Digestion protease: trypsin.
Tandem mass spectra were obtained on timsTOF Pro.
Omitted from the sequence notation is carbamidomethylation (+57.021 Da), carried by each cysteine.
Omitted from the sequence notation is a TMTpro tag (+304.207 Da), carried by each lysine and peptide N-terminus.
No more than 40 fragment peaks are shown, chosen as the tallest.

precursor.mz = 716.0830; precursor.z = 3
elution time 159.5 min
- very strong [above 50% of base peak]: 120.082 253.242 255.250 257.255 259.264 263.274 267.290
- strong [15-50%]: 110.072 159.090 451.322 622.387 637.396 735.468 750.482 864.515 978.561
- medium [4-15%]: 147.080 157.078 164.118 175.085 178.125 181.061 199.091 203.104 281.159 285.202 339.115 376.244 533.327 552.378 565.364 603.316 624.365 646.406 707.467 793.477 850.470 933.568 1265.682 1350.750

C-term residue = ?
Lysine, symbol K.

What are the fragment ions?
451.322 [y1 +K], 637.396 [y2 +W], 750.482 [y3 +L], 565.364 [b2 +LF], 622.387 [b3 +G], 735.468 [b4 +I], 864.515 [b5 +E], 1265.682 [b10-18], 120.082 [imm. F], 159.090 [imm. W]

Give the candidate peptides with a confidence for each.
LFGIESSSGTILWK [very strong, 99%]

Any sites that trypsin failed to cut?
No, none.

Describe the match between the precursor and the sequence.
Theoretical m/z 716.0850; mass error -2.8 ppm.

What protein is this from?
ER membrane protein complex subunit 1 (LOC100764102, A0A9J7FF31), residues 557 to 570 (other genes whose proteins hold it: 1).

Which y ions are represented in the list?
y1, y2 and y3.